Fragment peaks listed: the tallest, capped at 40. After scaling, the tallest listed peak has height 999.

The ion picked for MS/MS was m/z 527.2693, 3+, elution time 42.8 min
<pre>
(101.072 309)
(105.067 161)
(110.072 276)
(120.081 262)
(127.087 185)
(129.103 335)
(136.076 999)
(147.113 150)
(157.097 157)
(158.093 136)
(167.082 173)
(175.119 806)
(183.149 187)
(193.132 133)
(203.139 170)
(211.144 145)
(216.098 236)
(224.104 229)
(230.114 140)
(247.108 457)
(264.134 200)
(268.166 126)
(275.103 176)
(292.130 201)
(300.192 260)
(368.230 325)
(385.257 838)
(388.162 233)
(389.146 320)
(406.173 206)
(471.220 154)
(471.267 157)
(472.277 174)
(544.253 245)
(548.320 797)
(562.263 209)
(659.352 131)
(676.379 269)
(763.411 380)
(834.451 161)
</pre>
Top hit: QYNVGPSASQYPLR (prob. 0.99)
PTMs: none | Precursor error: +4.4 ppm | Matched intensity: 74% | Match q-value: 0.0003 | Measured neutral mass: 1578.786 Da
Marked peaks:
101.072: a1
129.103: int. VG-CO
136.076: immonium Y
157.097: int. VG
158.093: y1-NH3
175.119: y1
183.149: int. PL-CO
193.132: y3²⁺
211.144: int. PL
216.098: int. SQ
264.134: a2
275.103: b2-NH3
292.130: b2
368.230: y3-NH3
385.257: y3
388.162: b3-H2O
389.146: b3-NH3
406.173: b3
471.220: int. PSASQ
544.253: b5-H2O
548.320: y4
562.263: b5
659.352: y5-NH3
676.379: y5
763.411: y6
834.451: y7

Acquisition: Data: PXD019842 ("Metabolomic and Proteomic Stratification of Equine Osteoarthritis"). Species sampled: Equus caballus. Sample details: material: synovial fluid; extract: ProteoMiner depleted. The peptides result from digestion with trypsin. Run on Q Exactive.